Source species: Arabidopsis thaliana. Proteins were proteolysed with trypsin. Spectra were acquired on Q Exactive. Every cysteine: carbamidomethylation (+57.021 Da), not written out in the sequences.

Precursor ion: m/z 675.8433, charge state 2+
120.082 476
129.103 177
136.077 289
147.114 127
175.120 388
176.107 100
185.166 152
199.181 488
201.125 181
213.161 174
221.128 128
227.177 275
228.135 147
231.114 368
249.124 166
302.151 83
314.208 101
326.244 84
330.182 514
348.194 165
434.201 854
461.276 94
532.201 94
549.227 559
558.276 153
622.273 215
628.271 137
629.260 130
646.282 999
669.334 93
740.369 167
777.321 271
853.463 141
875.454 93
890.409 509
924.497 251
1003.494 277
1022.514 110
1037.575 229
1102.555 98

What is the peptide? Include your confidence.
FTVLLMPN[Deamidated]GSDR [98%]

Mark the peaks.
120.082 → Imm-F
175.120 → y1
185.166 → int. VL-CO
199.181 → int. LL-CO
201.125 → int. TV
213.161 → int. VL
221.128 → a2
227.177 → int. LL
231.114 → b2-H2O
249.124 → b2
314.208 → int. TVL
326.244 → int. VLL
330.182 → b3-H2O
348.194 → b3
434.201 → y4
461.276 → b4
532.201 → y5-NH3
549.227 → y5
628.271 → y6-H2O
629.260 → y6-NH3
646.282 → y6
777.321 → y7
890.409 → y8
1003.494 → y9
1102.555 → y10

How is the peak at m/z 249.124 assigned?
m/z 249.124 is b2: the first 2 residues (FT), charge 1+.